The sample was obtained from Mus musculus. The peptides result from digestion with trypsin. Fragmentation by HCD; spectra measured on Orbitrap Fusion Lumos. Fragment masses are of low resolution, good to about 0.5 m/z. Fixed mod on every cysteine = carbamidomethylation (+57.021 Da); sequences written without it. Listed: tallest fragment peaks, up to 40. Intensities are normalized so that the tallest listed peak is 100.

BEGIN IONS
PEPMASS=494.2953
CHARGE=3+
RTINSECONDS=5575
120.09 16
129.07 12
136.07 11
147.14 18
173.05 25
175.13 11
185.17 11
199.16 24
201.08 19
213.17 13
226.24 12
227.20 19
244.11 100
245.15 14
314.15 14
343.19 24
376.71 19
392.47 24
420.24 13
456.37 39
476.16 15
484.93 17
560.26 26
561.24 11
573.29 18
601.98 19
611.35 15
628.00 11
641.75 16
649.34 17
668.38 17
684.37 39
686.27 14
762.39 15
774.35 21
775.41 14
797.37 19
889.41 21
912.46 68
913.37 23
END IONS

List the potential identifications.
LLRLDGEDIIVPK
Confidence: 99%

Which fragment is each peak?
y(2) 244.11
b(8) 912.46
y(4) 456.37
y(6) or y(12)++ 684.37
y(3) 343.19
a(2) 199.16
b(8) 13C 913.37
b(2) 227.20
b(7) 797.37
y(1) 147.14
b(6) 668.38
b(5) 611.35
y(1)-H2O 129.07
y(11)++ 628.00

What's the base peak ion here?
For m/z 244.11, the assignment is y(2): the last 2 residues (PK), charge 1+.

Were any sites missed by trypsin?
1, after R3.

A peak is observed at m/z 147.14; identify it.
The peak at m/z 147.14 is assigned to y(1), which represents the last residue (K), charge 1+.